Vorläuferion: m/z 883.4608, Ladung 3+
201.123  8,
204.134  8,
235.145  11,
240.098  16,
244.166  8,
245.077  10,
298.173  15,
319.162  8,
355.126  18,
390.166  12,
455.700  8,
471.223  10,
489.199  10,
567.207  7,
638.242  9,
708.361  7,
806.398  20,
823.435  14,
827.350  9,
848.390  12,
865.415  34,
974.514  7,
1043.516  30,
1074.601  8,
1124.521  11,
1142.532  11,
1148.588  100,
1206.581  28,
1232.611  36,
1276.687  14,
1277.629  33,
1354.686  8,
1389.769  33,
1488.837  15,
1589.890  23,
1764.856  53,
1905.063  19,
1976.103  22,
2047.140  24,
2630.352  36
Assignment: QQDETAATTITVIKPTLETMETVK (prob. 90%)
Modified residues: none; Formula: C113H194N28O42S; Monoisotopic mass: 2647.3626 Da; Cleavages seen: 10 of 23; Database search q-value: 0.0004; From protein: General transcriptional corepressor CYC8 (CYC8, P14922)
Labelled peaks:
mz,ion
201.123,int. TV
240.098,b(2)-NH3+
245.077,int. DE
355.126,b(3)-NH3+
708.361,y(6)+
827.350,b(8)-H2O+
1074.601,y(20)++
1142.532,b(11)-H2O+
1148.588,y(10)+
1276.687,y(11)+
1354.686,b(13)-H2O+
1389.769,y(12)+
1488.837,y(13)+
1589.890,y(14)+
1905.063,y(17)+
1976.103,y(18)+
2047.140,y(19)+

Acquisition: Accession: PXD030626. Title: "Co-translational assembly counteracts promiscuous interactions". The sample was sourced from Saccharomyces cerevisiae. Sample conditions: material: affinity pull-down eluate. Digestion: trypsin. MS used: Orbitrap Fusion Lumos. Fragments with a clear isotope pattern were recalculated as singly charged ions.